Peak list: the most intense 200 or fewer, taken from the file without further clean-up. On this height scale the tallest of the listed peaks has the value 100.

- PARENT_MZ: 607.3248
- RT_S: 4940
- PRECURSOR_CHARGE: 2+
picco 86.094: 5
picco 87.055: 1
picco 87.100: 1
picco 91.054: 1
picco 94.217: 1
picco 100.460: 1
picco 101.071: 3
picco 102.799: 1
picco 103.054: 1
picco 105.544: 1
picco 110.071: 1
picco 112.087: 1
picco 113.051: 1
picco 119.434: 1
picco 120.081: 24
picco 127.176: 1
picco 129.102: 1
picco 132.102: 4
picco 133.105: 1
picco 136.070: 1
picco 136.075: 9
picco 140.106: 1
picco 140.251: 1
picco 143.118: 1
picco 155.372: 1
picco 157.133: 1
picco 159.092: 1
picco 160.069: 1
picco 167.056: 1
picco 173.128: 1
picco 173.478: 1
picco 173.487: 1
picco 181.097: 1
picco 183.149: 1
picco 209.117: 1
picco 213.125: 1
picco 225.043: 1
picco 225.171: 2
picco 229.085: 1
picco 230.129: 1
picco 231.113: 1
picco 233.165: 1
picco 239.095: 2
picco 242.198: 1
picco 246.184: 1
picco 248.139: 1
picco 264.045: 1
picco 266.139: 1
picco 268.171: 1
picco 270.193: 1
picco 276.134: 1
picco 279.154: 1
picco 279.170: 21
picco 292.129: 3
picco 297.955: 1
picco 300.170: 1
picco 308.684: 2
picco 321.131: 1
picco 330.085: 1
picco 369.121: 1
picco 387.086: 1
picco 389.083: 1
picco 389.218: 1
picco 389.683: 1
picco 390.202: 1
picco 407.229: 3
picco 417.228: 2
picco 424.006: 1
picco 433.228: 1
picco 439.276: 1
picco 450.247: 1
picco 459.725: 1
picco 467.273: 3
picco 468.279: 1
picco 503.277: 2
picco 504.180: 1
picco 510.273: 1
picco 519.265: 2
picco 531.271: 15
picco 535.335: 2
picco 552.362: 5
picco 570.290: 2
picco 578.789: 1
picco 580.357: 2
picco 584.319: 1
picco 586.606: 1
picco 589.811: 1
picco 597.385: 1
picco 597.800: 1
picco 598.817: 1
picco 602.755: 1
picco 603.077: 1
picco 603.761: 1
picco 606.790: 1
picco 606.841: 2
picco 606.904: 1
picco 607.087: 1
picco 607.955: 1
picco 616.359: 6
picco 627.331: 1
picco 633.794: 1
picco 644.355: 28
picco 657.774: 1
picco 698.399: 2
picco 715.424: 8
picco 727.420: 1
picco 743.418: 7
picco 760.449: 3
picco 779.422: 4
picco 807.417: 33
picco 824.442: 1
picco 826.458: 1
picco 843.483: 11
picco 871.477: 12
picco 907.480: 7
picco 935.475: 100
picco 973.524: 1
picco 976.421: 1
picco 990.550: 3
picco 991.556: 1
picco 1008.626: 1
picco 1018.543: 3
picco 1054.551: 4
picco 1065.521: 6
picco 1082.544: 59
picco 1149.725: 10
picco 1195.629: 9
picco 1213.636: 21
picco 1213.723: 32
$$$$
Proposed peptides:
1. RIM[+15.9949]NLYQFI, probability 99%
Calculated monoisotopic mass: 1212.6325 Da | Intensity explained: 74% | Protein: RING finger protein 141 (RNF141, Q8WVD5) | Residues: 96-104 | Precursor neutral mass: 1212.635 Da | Order not shown by the fragments: R1-I2
Assigned peaks:
y1 +I	132.102
y2 +F	279.170
y3 +Q	407.229
y4 +Y	570.290
b2 +RI	270.193
b3 +M[+15.9949]	417.228
b4 +N	531.271
b4^2	266.139
b5 +L	644.355
b6 +Y	807.417
b7 +Q	935.475
b8 +F	1082.544
y3-H2O	389.218
y3-NH3	390.202
b4-CH4SO	467.273
b5-CH4SO	580.357
b5-NH3	627.331
b6-CH4SO	743.418
b7-CH4SO	871.477
b7-NH3^2	459.725
b8-CH4SO	1018.543
b8-NH3	1065.521
a2	242.198
a4	503.277
a5	616.359
a6	779.422
a7	907.480
a8	1054.551
precursor	1213.636
int. QF-CO	248.139
int. QF	276.134
int. YQ	292.129
immonium L/I	86.094
immonium N	87.055
immonium Q	101.071
immonium R-NH3	112.087
immonium F	120.081
immonium Y	136.075
y1 isotope	133.105
b4-CH4SO isotope	468.279

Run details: Origin (species): Homo sapiens. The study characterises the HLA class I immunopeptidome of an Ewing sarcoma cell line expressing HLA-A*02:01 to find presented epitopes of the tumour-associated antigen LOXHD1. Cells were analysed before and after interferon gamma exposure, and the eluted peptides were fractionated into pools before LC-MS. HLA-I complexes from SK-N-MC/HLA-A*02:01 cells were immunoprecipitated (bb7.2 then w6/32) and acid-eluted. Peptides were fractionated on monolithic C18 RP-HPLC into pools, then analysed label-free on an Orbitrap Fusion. Measurement was carried out with no protease digestion. The mass spectrometer used for acquisition was Orbitrap Fusion.